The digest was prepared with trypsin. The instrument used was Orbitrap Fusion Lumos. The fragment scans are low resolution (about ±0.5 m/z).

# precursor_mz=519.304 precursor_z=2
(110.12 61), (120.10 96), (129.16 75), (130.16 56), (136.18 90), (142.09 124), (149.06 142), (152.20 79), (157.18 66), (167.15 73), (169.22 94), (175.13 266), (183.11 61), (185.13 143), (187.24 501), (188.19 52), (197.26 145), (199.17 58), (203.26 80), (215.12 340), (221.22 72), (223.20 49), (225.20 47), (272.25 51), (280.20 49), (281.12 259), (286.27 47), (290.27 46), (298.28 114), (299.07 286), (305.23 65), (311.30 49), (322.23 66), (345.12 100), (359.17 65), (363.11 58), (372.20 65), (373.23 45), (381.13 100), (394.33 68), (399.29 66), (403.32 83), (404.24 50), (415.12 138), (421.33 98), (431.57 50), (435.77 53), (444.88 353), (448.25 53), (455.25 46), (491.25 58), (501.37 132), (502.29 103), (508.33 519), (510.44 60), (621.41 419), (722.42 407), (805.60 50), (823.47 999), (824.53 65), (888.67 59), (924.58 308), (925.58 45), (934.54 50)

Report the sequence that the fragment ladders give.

The neutral mass is 1036.593 Da for the 2+ precursor at m/z 519.304.

y-ion series, C-terminus onward, starting at 19.018 (water plus a proton):
y1 175.13: +156.11 = R
y2 322.23: +147.10 = F
y3 421.33: +99.10 = V
y4 508.33: +87.00 = S
y5 621.41: +113.08 = L/I
y6 722.42: +101.01 = T
y7 823.47: +101.05 = T
y8 924.58: +101.11 = T
Delta mass, final y ion to intact peptide (MH+): 113.02 = L/I

Result: LTTTLSVFR, 1036.592 Da (calculated). Note that the steps do not separate L from I.

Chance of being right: 99%
Explained peaks: 120.10: imm. F, 157.18: y1-H2O, 175.13: y1, 187.24: a2, 197.26: b2-H2O, 215.12: b2, 298.28: b3-H2O, 305.23: y2-NH3, 311.30: y5++, 322.23: y2, 399.29: b4-H2O, 403.32: y3-H2O or y7-H2O++, 421.33: y3, 491.25: y4-NH3, 508.33: y4, 510.44: prec-H2O++, 621.41: y5, 722.42: y6, 823.47: y7, 824.53: y7 13C, 924.58: y8, 925.58: y8 13C